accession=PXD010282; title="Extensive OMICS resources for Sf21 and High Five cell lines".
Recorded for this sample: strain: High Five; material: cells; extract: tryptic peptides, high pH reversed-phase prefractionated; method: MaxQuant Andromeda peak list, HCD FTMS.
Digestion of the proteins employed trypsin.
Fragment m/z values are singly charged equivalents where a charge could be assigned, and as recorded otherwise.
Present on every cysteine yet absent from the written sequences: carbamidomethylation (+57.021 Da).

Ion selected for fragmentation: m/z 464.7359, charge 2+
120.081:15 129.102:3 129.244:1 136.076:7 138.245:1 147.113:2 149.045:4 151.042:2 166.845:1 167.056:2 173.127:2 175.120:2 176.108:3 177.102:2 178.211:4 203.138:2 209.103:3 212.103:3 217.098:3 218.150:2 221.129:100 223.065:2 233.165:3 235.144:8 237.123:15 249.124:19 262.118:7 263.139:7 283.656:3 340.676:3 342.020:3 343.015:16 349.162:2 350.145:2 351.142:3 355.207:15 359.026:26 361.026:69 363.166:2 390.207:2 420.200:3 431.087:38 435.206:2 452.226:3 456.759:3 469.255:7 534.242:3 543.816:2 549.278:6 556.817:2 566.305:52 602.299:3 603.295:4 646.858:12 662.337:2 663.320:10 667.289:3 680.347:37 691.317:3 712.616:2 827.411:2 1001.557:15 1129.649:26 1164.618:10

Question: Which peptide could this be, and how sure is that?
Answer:
1. TFNPNHAK (confident)

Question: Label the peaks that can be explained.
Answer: 120.081 = imm. F, 129.102 = y1-H2O, 147.113 = y1, 209.103 = int. HA, 212.103 = int. NP, 218.150 = y2, 221.129 = a2, 249.124 = b2, 262.118 = int. FN, 283.656 = y5^2, 340.676 = y6^2, 349.162 = int. PNH, 355.207 = y3, 363.166 = b3, 420.200 = int. PNHA, 452.226 = y4-NH3, 469.255 = y4, 549.278 = y5-NH3, 566.305 = y5, 663.320 = y6-NH3, 680.347 = y6, 827.411 = y7

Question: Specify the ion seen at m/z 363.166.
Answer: At m/z 363.166 the ion is b3, which denotes the first 3 residues (TFN), charge 1+.

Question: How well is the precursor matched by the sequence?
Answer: The theoretical value, m/z 464.7354, yields a relative error of +1.1 ppm.

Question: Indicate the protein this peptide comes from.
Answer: Tetratricopeptide repeat protein 4-like (LOC113494185, A0A7E5VIU9, Trichoplusia ni), residues 159 to 166.